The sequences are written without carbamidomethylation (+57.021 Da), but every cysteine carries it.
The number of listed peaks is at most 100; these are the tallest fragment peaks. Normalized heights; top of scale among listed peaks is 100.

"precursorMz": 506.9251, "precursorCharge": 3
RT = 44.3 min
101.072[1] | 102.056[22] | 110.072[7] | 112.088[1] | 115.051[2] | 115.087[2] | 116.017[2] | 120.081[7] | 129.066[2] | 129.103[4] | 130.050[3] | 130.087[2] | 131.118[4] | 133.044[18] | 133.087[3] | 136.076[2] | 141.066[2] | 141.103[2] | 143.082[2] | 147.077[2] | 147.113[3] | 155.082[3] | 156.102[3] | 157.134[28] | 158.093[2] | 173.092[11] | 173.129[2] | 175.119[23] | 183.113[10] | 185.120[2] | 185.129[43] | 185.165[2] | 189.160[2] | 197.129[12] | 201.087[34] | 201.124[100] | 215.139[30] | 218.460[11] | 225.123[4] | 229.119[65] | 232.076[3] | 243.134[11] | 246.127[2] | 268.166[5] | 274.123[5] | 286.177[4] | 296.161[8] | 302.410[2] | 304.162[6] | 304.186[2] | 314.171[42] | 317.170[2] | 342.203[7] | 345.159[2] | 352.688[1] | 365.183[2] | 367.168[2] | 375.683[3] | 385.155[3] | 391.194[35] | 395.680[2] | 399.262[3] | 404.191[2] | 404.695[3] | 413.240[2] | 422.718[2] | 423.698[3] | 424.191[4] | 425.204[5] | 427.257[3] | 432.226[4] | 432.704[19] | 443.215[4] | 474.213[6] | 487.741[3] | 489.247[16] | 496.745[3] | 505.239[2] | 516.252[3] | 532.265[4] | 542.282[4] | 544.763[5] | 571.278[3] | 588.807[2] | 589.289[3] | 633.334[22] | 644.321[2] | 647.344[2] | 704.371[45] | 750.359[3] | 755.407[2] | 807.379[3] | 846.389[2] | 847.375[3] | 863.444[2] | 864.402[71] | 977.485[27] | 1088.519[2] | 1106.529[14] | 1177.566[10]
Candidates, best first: {"VELAEICAK[+114.0429]SER": 0.99}
Modified residues: a diglycine remnant of ubiquitin on K9
Elemental formula: C62H107N19O23S
Theoretical neutral mass: 1517.7508 Da
Precursor error: +1.8 ppm
Matched intensity: 81%
Source protein: N-acetylgalactosamine kinase (GALK2, Q01415)
Protein positions: 169-180
Observed mass: 1517.753 Da
Order taken from the database: V1-E2
Labelled peaks:
* 102.056 = imm. E
* 112.088 = imm. R-NH3
* 133.044 = imm. C(cam)
* 157.134 = LA-CO internal
* 158.093 = y1-NH3+
* 173.092 = AE-CO internal
* 175.119 = y1+
* 185.129 = LA internal
* 201.087 = AE internal
* 201.124 = a2+
* 215.139 = EL-CO internal
* 225.123 = EL-H2O internal
* 229.119 = b2+
* 232.076 = CA internal
* 243.134 = EL internal
* 246.127 = IC-CO internal
* 274.123 = IC internal
* 296.161 = ELA-H2O internal
* 304.162 = y2+
* 314.171 = ELA internal
* 317.170 = y4++
* 342.203 = b3+
* 345.159 = ICA internal
* 352.688 = y5++
* 391.194 = y3+
* 413.240 = b4+
* 423.698 = y6-H2O++
* 424.191 = y6-NH3++
* 427.257 = LAEI internal
* 432.704 = y6++
* 443.215 = ELAE internal
* 474.213 = CAK[+114.0429] internal
* 489.247 = y7++
* 542.282 = b5+
* 544.763 = y8-H2O++
* 589.289 = y9++
* 633.334 = y4+
* 704.371 = y5+
* 846.389 = y6-H2O+
* 847.375 = y6-NH3+
* 864.402 = y6+
* 977.485 = y7+
* 1088.519 = y8-H2O+
* 1106.529 = y8+
* 1177.566 = y9+

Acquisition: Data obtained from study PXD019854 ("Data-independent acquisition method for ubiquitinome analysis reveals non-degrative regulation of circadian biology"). This one is from Homo sapiens. The sample: strain: U2OS; material: cells; treatment: MG132 (proteasome inhibitor); dose: 10 µM; time: 4 h; medium: DMEM with 10% fetal bovine serum; extract: diGly (K-ε-GG) antibody enrichment; fraction: pool P2. Digestion protease: trypsin. The peptide ions were fragmented by HCD; the mass spectrometer was Q Exactive.